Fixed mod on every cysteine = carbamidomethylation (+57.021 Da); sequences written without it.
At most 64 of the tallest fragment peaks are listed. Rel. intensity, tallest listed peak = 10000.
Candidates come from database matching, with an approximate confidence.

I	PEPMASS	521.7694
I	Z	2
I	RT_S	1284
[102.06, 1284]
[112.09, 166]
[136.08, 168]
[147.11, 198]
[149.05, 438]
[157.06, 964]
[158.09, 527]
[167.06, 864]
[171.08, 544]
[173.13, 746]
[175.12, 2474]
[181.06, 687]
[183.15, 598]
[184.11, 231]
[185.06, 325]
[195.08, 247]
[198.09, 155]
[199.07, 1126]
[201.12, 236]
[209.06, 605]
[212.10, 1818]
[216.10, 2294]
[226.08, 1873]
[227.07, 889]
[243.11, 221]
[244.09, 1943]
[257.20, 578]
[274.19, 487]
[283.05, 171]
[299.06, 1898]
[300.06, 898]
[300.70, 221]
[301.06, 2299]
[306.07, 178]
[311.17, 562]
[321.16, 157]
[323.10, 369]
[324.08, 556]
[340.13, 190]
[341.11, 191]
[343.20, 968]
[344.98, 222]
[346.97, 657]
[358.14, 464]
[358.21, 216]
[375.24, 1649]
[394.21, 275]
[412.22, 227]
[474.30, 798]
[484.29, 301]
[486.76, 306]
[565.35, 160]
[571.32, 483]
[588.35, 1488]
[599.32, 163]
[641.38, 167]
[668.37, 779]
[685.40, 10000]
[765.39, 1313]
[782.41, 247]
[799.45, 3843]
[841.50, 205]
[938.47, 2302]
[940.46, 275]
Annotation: y1 +R = 175.12 | y2 +V = 274.19 | y3 +T = 375.24 | y4 +V = 474.30 | y5 +N = 588.35 | y6 +P = 685.40 | y6++ = 343.20 | y7 +N = 799.45 | b2 +NE = 244.09 | b3 +N = 358.14 | y1-NH3 = 158.09 | y3-NH3 = 358.21 | y5-NH3 = 571.32 | y6-NH3 = 668.37 | y7-NH3 = 782.41 | b2-H2O = 226.08 | b2-NH3 = 227.07 | b3-H2O = 340.13 | b3-NH3 = 341.11 | a2 = 216.10 | int. VT-CO = 173.13 | int. NP-CO = 184.11 | int. VT = 201.12 | int. NP = 212.10 | int. PNV = 311.17 | int. PNVT = 412.22 | imm. E = 102.06 | imm. R-NH3 = 112.09
Best hit: NENPNVTVR - firm
Mods: none
Calculated mass: 1041.5203 Da
Matched intensity: 64%
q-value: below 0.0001
Protein match: BIG2 domain-containing protein (HMPREF9195_00010, A0AA87TFW0)
Observed mass: 1041.524 Da
Residues whose order the peaks leave open: N1-E2

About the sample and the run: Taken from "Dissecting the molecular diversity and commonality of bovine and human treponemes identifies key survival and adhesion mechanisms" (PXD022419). Sample details: material: cell pellet. Proteins were proteolysed with trypsin. Analysis was carried out on Q Exactive.